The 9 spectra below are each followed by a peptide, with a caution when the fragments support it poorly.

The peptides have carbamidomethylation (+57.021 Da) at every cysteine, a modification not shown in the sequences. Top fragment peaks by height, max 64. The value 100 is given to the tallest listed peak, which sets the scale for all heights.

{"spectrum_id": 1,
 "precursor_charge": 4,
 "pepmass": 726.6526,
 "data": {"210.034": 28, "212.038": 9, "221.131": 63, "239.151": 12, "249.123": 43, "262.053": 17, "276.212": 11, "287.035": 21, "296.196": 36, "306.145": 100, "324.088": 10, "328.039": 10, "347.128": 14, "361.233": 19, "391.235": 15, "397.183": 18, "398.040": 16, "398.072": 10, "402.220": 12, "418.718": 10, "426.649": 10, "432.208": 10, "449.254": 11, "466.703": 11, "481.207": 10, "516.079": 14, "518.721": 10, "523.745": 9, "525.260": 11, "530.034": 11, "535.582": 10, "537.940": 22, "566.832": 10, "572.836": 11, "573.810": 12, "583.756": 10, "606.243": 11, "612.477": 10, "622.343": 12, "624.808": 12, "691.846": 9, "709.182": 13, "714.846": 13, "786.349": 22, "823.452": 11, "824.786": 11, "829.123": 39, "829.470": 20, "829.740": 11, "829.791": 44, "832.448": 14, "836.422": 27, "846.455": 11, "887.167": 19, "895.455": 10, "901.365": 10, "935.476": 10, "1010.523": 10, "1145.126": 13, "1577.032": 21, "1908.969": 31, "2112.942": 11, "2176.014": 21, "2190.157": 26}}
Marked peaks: 221.13 -> a2; 249.12 -> b2; 296.20 -> internal-PVV; 306.15 -> b3; 572.84 -> y10^2; 829.12 -> y22^3; 1010.52 -> y17^2; 1145.13 -> y20^2; 2190.16 -> y19
Top hit: TFGIPVVVAINRFETDSQAEIEVIKK
Assignment confidence: 70%

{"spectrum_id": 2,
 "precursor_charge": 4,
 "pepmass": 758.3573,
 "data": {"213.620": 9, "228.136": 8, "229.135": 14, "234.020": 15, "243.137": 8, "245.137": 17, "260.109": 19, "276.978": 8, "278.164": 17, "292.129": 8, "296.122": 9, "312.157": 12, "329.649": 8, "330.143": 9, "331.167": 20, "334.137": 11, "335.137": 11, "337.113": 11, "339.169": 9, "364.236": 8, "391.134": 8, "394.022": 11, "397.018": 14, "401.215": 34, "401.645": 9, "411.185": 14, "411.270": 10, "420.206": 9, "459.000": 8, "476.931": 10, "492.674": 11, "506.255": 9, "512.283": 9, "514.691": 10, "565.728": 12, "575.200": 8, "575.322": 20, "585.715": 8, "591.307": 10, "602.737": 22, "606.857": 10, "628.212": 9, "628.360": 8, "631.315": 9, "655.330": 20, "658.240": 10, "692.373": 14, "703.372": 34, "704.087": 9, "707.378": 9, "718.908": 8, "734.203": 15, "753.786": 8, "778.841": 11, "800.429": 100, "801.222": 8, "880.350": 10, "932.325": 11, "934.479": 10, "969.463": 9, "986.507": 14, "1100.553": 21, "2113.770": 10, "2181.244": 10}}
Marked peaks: 330.14 -> internal-NNT; 411.19 -> b4-NH3; 575.32 -> y6; 692.37 -> y13^2; 703.37 -> y7; 800.43 -> y8; 986.51 -> y9; 1100.55 -> y10
Top hit: QAIDDDCNNTGQMLAGLLNWPQATNAAK
Assignment confidence: 90%
Bond coverage: 6 of 27; Taxon: Saccharomyces cerevisiae

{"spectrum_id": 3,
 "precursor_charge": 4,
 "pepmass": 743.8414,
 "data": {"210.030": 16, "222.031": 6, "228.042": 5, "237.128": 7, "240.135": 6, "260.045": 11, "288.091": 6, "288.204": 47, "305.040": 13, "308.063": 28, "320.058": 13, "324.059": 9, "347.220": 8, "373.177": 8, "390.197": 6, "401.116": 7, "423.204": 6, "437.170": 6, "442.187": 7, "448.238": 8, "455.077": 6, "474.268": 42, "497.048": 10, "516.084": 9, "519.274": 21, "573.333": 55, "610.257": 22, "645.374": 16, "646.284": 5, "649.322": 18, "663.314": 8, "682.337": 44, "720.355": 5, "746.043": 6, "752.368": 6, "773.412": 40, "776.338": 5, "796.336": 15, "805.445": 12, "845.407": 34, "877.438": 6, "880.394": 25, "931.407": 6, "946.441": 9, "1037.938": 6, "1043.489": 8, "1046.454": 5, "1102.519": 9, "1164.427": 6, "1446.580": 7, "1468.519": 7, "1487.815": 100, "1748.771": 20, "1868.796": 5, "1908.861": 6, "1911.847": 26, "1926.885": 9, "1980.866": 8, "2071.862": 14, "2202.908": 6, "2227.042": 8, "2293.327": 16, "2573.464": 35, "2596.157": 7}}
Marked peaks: 288.20 -> y2; 474.27 -> y4; 573.33 -> y5; 610.26 -> b6; 663.31 -> y11^2; 773.41 -> y7; 796.34 -> b7; 1043.49 -> y9-H2O; 1748.77 -> b15; 1911.85 -> b16; 1926.89 -> y16; 2071.86 -> b17
Top hit: DSNGHVWYSGQYRPTYCQEAVADLR
Assignment confidence: 90%
Bond coverage: 11 of 24; Taxon: Saccharomyces cerevisiae

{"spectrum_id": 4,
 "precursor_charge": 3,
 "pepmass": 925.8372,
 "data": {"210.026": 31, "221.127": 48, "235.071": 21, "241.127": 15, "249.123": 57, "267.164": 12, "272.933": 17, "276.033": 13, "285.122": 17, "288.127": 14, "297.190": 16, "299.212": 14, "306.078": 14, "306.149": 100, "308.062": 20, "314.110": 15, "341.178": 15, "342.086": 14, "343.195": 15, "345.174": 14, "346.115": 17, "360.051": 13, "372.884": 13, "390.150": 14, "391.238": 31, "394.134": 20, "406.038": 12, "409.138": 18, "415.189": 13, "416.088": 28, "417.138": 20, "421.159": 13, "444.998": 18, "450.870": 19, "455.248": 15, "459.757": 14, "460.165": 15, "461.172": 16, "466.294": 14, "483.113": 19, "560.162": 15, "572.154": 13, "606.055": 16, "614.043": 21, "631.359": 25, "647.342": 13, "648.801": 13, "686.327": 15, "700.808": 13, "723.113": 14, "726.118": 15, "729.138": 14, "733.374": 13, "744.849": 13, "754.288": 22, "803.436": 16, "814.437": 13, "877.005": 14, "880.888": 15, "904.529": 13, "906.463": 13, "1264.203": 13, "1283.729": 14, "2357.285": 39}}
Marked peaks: -
Top hit: no peptide assigned

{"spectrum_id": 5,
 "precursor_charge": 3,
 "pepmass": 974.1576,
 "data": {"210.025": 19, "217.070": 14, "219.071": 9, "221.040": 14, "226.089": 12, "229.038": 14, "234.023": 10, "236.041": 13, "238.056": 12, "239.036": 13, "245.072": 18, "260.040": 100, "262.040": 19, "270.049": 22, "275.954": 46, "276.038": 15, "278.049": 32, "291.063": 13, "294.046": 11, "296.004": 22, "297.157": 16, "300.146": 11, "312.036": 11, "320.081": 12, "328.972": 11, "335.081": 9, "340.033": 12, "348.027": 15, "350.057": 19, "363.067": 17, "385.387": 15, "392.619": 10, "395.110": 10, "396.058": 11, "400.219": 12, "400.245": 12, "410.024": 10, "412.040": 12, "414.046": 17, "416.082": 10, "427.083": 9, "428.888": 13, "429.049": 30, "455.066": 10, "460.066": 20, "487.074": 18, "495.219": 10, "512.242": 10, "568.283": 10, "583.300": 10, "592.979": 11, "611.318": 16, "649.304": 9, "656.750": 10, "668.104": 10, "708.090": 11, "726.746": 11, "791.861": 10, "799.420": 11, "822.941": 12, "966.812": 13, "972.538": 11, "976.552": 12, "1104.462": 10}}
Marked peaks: -
Top hit: unknown

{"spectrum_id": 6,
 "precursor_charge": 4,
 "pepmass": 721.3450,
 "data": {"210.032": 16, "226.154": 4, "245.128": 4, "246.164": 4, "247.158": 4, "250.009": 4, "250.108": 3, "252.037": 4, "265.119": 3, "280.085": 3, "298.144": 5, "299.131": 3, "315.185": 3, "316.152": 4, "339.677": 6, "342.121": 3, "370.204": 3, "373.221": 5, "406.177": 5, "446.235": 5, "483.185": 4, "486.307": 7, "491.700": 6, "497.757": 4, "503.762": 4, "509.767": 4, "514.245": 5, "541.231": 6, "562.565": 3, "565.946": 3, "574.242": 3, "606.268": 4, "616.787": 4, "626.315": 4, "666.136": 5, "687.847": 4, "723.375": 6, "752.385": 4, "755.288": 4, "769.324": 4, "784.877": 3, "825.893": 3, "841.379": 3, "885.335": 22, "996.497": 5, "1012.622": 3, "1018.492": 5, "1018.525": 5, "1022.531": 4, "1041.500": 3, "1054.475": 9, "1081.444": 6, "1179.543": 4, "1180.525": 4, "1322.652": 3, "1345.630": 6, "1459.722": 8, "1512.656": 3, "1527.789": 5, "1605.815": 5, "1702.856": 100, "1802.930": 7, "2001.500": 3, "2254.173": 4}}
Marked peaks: 245.13 -> internal-PF; 373.22 -> y3; 483.19 -> b8-NH3^2; 486.31 -> y4; 491.70 -> b8^2; 541.23 -> b9^2; 885.34 -> b7; 1081.44 -> b9; 1180.53 -> b10; 1345.63 -> b25-H2O^2; 1605.82 -> y15; 1702.86 -> y16
Top hit: ICHDNNMPVVPFSGGTSLEGHFLPTR
Assignment confidence: 90%
Bond coverage: 7 of 25; Taxon: Saccharomyces cerevisiae

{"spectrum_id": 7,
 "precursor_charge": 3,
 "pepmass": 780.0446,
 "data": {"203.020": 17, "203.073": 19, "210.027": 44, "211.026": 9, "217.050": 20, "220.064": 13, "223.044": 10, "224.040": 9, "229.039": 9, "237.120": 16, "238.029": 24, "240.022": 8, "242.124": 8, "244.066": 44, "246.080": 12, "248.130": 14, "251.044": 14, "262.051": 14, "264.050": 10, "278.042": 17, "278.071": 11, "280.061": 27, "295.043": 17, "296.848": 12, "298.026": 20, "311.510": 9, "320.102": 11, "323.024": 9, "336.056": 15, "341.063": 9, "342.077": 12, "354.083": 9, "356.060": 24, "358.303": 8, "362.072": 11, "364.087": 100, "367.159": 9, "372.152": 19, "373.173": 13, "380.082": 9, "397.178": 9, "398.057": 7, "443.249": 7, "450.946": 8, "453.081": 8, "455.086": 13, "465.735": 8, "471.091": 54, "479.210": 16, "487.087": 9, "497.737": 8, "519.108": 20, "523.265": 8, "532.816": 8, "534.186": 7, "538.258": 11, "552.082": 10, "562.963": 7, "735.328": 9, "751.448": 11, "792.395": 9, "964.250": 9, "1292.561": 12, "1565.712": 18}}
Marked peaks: -
Top hit: none found

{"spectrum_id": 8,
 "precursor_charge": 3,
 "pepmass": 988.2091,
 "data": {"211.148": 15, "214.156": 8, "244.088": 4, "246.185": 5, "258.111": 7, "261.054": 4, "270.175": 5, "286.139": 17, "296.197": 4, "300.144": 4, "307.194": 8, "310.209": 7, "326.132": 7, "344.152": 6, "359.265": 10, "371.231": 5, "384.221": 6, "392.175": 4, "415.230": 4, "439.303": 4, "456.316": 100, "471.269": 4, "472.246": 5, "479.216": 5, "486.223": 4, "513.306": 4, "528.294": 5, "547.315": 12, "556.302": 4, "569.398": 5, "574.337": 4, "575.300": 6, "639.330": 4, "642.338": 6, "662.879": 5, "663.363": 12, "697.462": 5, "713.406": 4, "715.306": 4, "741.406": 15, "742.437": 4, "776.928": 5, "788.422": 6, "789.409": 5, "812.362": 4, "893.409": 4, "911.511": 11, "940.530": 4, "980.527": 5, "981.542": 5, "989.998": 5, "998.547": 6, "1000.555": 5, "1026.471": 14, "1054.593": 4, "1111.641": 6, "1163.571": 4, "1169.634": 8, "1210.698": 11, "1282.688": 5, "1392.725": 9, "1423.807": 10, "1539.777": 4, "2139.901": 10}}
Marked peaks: 246.19 -> y2; 286.14 -> b3; 310.21 -> internal-PLV; 359.27 -> y3; 456.32 -> y4; 547.32 -> b11-H2O^2; 569.40 -> y5; 642.34 -> b6; 662.88 -> b13^2; 697.46 -> y6; 741.41 -> b7; 776.93 -> b15^2; 911.51 -> b9; 940.53 -> y8; 980.53 -> b10-H2O; 981.54 -> b10-NH3; 998.55 -> b10; 1054.59 -> y9; 1111.64 -> b11; 1169.63 -> y10; 1210.70 -> b12; 1282.69 -> y11; 1392.73 -> y12-H2O; 1423.81 -> b14; 1539.78 -> y13
Top hit: GIDLDKVGLSIVNVEQIDNENQIPLVK
Assignment confidence: 99%
Bond coverage: 19 of 26; Taxon: Saccharomyces cerevisiae

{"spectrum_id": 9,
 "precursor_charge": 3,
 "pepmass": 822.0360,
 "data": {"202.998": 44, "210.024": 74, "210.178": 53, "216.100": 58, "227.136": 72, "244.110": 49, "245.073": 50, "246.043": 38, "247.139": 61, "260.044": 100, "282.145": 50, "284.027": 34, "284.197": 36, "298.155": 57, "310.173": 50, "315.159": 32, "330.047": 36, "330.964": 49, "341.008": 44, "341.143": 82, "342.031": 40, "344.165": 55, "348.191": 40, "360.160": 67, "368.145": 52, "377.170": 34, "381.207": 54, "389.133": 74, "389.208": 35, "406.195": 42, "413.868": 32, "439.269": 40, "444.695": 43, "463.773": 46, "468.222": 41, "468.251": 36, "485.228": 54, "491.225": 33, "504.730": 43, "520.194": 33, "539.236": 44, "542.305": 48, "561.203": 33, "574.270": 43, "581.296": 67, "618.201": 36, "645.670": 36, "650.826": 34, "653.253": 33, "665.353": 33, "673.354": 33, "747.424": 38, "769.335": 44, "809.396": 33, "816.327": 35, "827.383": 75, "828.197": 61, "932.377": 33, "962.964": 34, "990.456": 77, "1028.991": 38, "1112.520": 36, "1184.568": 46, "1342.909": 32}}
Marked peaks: 310.17 -> y2; 381.21 -> y3; 468.25 -> y4; 653.25 -> b5; 816.33 -> b6; 827.38 -> y8; 990.46 -> y9
Top hit: LM(ox)DNYYSTLDELYNASSSAYK
Assignment confidence: 90%
Bond coverage: 7 of 20; Taxon: Saccharomyces cerevisiae

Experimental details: The sample analysed here came from Saccharomyces cerevisiae. enzyme=trypsin. MS/MS acquired on impact II. Processing: isotope clusters collapsed and converted to charge 1; other peaks left as measured.